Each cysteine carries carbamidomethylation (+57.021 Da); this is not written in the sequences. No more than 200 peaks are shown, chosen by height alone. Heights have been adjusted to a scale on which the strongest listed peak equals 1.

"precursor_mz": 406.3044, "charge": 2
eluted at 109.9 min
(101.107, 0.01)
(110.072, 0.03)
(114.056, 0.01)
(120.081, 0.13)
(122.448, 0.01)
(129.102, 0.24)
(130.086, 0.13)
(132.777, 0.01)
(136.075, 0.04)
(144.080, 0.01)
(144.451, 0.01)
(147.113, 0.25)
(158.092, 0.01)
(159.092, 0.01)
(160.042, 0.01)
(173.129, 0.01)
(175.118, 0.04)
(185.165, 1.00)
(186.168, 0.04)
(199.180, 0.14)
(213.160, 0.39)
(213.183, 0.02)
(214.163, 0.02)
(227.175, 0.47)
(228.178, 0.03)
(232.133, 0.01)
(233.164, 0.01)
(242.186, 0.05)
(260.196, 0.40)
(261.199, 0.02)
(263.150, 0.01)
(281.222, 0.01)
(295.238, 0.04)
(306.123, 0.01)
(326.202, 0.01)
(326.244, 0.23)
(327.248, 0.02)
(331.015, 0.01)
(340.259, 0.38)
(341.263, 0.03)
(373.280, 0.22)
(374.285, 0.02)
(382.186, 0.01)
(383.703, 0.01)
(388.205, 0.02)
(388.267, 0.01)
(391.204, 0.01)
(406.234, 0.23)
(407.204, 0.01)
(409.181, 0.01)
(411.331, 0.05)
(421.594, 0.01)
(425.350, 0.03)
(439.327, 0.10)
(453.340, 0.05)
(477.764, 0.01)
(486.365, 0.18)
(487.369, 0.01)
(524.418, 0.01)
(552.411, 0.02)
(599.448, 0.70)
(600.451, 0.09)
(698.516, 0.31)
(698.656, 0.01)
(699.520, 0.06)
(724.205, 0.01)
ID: IVLLILK
Confidence: medium, 75%
Alternatives: IVILLLK (very low, 25%)
Leucine and isoleucine cannot be told apart here.
Annotated peaks (best match): 147.113 y1 +K, 260.196 y2 +L, 373.280 y3 +I, 486.365 y4 +L, 599.448 y5 +L, 698.516 y6 +V, 213.160 b2 +IV, 326.244 b3 +L, 439.327 b4 +L, 552.411 b5 +I, 129.102 y1-H2O, 130.086 y1-NH3, 242.186 y2-H2O, 185.165 a2, 411.331 a4, 524.418 a5, 199.180 int LL-CO, 227.175 int LL, 340.259 int LLI, 453.340 int LLIL, 101.107 immonium K, 186.168 a2 13C, 214.163 b2 13C, 228.178 int LL 13C, 261.199 y2 13C, 327.248 b3 13C, 341.263 int LLI 13C, 374.285 y3 13C, 487.369 y4 13C, 600.451 y5 13C, 699.520 y6 13C

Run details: The sample originates from Mus musculus. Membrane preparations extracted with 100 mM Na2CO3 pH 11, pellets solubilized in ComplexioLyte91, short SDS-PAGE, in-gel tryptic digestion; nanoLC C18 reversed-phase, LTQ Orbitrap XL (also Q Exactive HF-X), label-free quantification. Sample details: genotype: wild type; material: forebrain; extract: integral membrane fraction (carbonate-extracted); time: adult. Proteolytic enzyme: trypsin.